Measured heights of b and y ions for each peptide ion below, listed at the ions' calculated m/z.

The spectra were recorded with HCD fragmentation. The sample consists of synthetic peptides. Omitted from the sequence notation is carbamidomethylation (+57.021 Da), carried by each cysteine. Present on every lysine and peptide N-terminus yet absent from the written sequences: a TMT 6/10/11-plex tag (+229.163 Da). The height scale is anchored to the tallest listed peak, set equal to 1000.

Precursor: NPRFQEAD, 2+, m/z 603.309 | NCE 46
[134.045,150] <y1+>
[205.082,100] <y2+>
[344.213,1000] <b1+>
[372.721,10] <b4++>
[436.751,60] <b5++>
[501.272,60] <b6++>
[597.367,30] <b3+>
[744.435,90] <b4+>
[765.353,30] <y6+>
[862.405,200] <y7+>

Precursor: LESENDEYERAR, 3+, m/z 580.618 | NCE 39
[175.119,800] <y1+>
[201.632,360] <y3++>
[246.156,480] <y2+>
[266.154,50] <y4++>
[343.254,580] <b1+>
[347.685,430] <y5++>
[402.257,110] <y3+>
[412.206,770] <y6++>
[469.720,60] <y7++>
[472.297,1000] <b2+>
[526.741,160] <y8++>
[559.329,670] <b3+>
[591.263,40] <y9++>
[634.779,170] <y10++>
[688.371,570] <b4+>
[694.363,100] <y5+>
[699.300,90] <y11++>
[747.849,50] <b10++>
[802.414,210] <b5+>
[823.406,90] <y6+>
[917.441,490] <b6+>
[938.433,30] <y7+>
[1046.484,120] <b7+>
[1052.476,30] <y8+>
[1181.518,20] <y9+>
[1209.547,50] <b8+>
[1268.550,20] <y10+>
[1338.590,50] <b9+>

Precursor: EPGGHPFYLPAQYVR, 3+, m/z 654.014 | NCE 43
[175.119,340] <y1+>
[274.187,40] <y2+>
[354.187,520] <b5++>
[359.213,810] <b1+>
[367.203,30] <y6++>
[402.714,90] <b6++>
[437.251,50] <y3+>
[456.266,40] <b2+>
[476.248,140] <b7++>
[513.287,170] <b3+>
[557.780,40] <b8++>
[565.309,60] <y4+>
[570.308,1000] <b4+>
[614.322,30] <b9++>
[636.346,80] <y5+>
[707.367,500] <b5+>
[733.399,830] <y6+>
[846.483,190] <y7+>
[1009.547,270] <y8+>
[1156.615,120] <y9+>
[1253.668,130] <y10+>

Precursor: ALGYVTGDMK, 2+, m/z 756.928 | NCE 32
[301.207,670] <b1+>
[376.276,260] <y1+>
[414.291,380] <b2+>
[471.313,330] <b3+>
[507.316,1000] <y2+>
[622.343,80] <y3+>
[634.376,540] <b4+>
[679.365,250] <y4+>
[733.445,370] <b5+>
[780.412,470] <y5+>
[834.492,170] <b6+>
[879.481,280] <y6+>
[891.514,40] <b7+>
[1006.541,570] <b8+>
[1042.544,130] <y7+>
[1099.566,390] <y8+>
[1137.581,80] <b9+>
[1212.650,280] <y9+>

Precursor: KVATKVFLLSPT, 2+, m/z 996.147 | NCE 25
[217.118,30] <y2+>
[304.150,10] <y3+>
[587.428,20] <b1+>
[657.957,40] <b6++>
[686.497,10] <b2+>
[731.492,90] <b7++>
[788.034,230] <b8++>
[844.576,590] <b9++>
[888.092,1000] <b10++>
[936.618,20] <b11++>

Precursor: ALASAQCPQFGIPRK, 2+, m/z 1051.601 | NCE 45
[301.207,1000] <b1+>
[376.276,570] <y1+>
[414.291,560] <b2+>
[485.328,380] <b3+>
[572.361,350] <b4+>
[629.430,160] <y3+>
[643.398,160] <b5+>
[771.456,160] <b6+>
[799.535,40] <y5+>
[931.487,70] <b7+>
[946.604,40] <y6+>
[1171.715,110] <y8+>

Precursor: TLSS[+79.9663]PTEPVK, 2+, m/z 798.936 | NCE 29
[331.218,350] <b1+>
[376.276,600] <y1+>
[444.302,380] <b2+>
[475.344,40] <y2+>
[531.334,210] <b3+>
[572.397,1000] <y3+>
[698.332,40] <b4+>
[701.440,170] <y4+>
[802.487,50] <y5+>
[899.540,800] <y6+>
[1025.475,70] <b7+>

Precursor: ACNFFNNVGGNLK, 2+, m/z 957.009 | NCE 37
[301.207,560] <b1+>
[376.276,970] <y1+>
[461.238,460] <b2+>
[489.360,370] <y2+>
[575.281,730] <b3+>
[603.403,200] <y3+>
[660.424,300] <y4+>
[717.446,1000] <y5+>
[722.349,660] <b4+>
[816.514,310] <y6+>
[869.418,420] <b5+>
[930.557,230] <y7+>
[983.461,460] <b6+>
[1044.600,310] <y8+>
[1097.504,650] <b7+>
[1191.668,180] <y9+>
[1196.572,230] <b8+>
[1253.594,90] <b9+>
[1310.615,60] <b10+>
[1338.737,80] <y10+>
[1424.658,130] <b11+>
[1452.780,30] <y11+>
[1537.742,40] <b12+>
[1612.810,40] <y12+>

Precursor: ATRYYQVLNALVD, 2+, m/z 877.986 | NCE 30
[233.113,50] <y2+>
[301.207,10] <b1+>
[346.197,10] <y3+>
[506.774,30] <b6++>
[556.309,60] <b7++>
[612.851,140] <b8++>
[669.872,390] <b9++>
[705.391,1000] <b10++>
[761.933,820] <b11++>
[811.467,340] <b12++>
[1012.541,20] <b6+>
[1111.610,40] <b7+>
[1224.694,40] <b8+>
[1338.737,30] <b9+>
[1409.774,40] <b10+>
[1522.858,40] <b11+>

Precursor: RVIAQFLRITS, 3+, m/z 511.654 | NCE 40
[106.050,175] <y1+>
[193.639,349] <b1++>
[207.098,222] <y2+>
[243.174,159] <b2++>
[299.716,127] <b3++>
[335.234,95] <b4++>
[386.271,79] <b1+>
[399.263,746] <b5++>
[472.798,1000] <b6++>
[476.283,175] <y4+>
[485.340,95] <b2+>
[529.340,413] <b7++>
[589.367,413] <y5+>
[669.461,143] <b4+>
[736.435,556] <y6+>
[797.519,175] <b5+>
[864.494,317] <y7+>
[935.531,286] <y8+>
[944.588,111] <b6+>
[1048.615,95] <y9+>

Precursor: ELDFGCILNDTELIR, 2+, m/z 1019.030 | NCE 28
[175.119,410] <y1+>
[288.203,40] <y2+>
[359.213,250] <b1+>
[401.287,140] <y3+>
[472.297,180] <b2+>
[530.330,20] <y4+>
[587.324,1000] <b3+>
[631.377,660] <y5+>
[734.392,150] <b4+>
[746.404,40] <y6+>
[791.414,60] <b5+>
[860.447,110] <y7+>
[951.444,100] <b6+>
[973.531,210] <y8+>
[1064.528,110] <b7+>
[1086.615,50] <y9+>
[1177.612,80] <b8+>
[1246.646,30] <y10+>
[1303.667,70] <y11+>
[1406.682,160] <b10+>
[1450.736,220] <y12+>
[1565.763,40] <y13+>
[1636.773,30] <b12+>
[1678.847,30] <y14+>
[1862.941,20] <b14+>

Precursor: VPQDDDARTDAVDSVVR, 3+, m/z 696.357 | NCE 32
[175.119,220] <y1+>
[274.187,20] <y2+>
[329.239,490] <b1+>
[460.288,380] <y4+>
[554.350,40] <b3+>
[563.788,30] <b8++>
[575.315,60] <y5+>
[594.820,1000] <y11++>
[652.334,190] <y12++>
[669.377,120] <b4+>
[671.825,140] <b10++>
[674.383,40] <y6+>
[707.344,40] <b11++>
[709.847,140] <y13++>
[745.420,160] <y7+>
[756.878,30] <b12++>
[767.361,20] <y14++>
[784.404,70] <b5+>
[814.392,190] <b13++>
[857.908,60] <b14++>
[860.447,20] <y8+>
[879.916,370] <y16++>
[899.431,270] <b6+>
[907.442,40] <b15++>
[956.976,50] <b16++>
[961.495,70] <y9+>

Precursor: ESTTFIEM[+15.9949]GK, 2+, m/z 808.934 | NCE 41
[359.213,760] <b1+>
[376.276,370] <y1+>
[433.297,630] <y2+>
[446.245,410] <b2+>
[547.292,470] <b3+>
[580.333,30] <y3+>
[586.315,30] <y8++>
[648.340,750] <b4+>
[709.375,30] <y4+>
[795.409,1000] <b5+>
[822.459,20] <y5+>
[908.493,650] <b6+>
[1037.535,560] <b7+>

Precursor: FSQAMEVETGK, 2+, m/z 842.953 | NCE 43
[376.276,470] <y1+>
[377.239,770] <b1+>
[433.297,470] <y2+>
[464.271,680] <b2+>
[534.345,510] <y3+>
[592.329,1000] <b3+>
[663.366,1000] <b4+>
[762.456,150] <y5+>
[794.407,520] <b5+>
[891.498,70] <y6+>
[923.449,520] <b6+>
[1022.518,170] <b7+>
[1151.560,60] <b8+>